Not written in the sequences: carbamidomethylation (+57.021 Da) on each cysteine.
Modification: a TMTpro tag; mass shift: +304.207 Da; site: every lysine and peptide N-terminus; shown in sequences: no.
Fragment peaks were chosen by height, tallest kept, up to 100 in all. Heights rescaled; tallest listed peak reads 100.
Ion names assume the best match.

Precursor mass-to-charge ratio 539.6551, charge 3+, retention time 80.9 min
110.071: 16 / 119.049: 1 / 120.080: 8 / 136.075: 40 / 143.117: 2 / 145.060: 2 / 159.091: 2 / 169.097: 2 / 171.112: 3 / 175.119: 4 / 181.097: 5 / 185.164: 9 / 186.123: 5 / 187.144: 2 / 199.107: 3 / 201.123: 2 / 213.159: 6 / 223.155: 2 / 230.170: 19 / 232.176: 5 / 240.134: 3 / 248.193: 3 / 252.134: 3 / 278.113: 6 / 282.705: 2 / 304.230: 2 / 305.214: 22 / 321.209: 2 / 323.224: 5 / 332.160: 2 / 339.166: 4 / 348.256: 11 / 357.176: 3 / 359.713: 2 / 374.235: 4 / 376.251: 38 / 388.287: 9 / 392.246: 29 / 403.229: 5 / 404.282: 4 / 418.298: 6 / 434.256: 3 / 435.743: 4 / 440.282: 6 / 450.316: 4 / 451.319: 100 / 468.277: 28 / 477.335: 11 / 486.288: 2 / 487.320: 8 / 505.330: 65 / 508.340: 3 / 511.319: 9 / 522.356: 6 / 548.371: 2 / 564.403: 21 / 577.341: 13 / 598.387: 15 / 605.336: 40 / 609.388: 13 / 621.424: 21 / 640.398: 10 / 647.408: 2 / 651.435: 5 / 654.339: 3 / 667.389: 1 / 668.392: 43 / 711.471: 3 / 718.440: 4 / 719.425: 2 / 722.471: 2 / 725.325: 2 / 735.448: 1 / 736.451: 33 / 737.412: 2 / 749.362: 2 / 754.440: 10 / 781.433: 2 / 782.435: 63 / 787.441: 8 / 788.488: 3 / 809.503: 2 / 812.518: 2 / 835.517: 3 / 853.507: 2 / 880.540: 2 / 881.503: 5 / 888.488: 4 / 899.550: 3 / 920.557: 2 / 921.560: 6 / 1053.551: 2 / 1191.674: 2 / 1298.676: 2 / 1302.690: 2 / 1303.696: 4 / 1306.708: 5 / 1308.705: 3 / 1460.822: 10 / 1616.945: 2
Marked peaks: 451.319 (y1 +K) | 564.403 (y2 +L) | 282.705 (y2 2+) | 621.424 (y3 +G) | 736.451 (y4 +N[Deamidated]) | 835.517 (y5 +V) | 392.246 (b1 +S) | 505.330 (b2 +L) | 668.392 (b3 +Y) | 782.435 (b4 +N) | 881.503 (b5 +V) | 1053.551 (b7 +N[Deamidated]G) | 718.440 (y4-H2O) | 719.425 (y4-NH3) | 487.320 (b2-H2O) | 477.335 (a2) | 640.398 (a3) | 754.440 (a4) | 853.507 (a5) | 1616.945 (parent) | 143.117 (int GL-CO) | 171.112 (int GL) | 278.113 (int YN) | 136.075 (imm Y) | 305.214 (whole tag)
Top candidate: SLYNVN[Deamidated]GLK
Confidence in the match: firm, 99%
Modified residues: deamidation on N6
Theoretical neutral mass: 1615.9431 Da
Precursor mass error: +0.3 ppm
Backbone bonds with an ion: 8 of 8
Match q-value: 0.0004
Protein: Aspartyl/asparaginyl beta-hydroxylase (Asph, Q8BSY0)
Position in protein: 546-554
Observed mass: 1615.943 Da
Order taken from the database: none

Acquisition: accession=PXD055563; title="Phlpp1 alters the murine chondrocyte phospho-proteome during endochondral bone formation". The sample originates from Mus musculus. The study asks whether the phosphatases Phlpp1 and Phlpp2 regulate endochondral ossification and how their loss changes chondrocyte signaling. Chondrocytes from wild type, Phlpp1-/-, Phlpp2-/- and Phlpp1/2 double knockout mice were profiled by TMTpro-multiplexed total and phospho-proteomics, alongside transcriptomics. Sample conditions: material: chondrocytes; extract: total protein (unenriched); fraction: 10. The protease here was trypsin. The instrument was Orbitrap Fusion Lumos.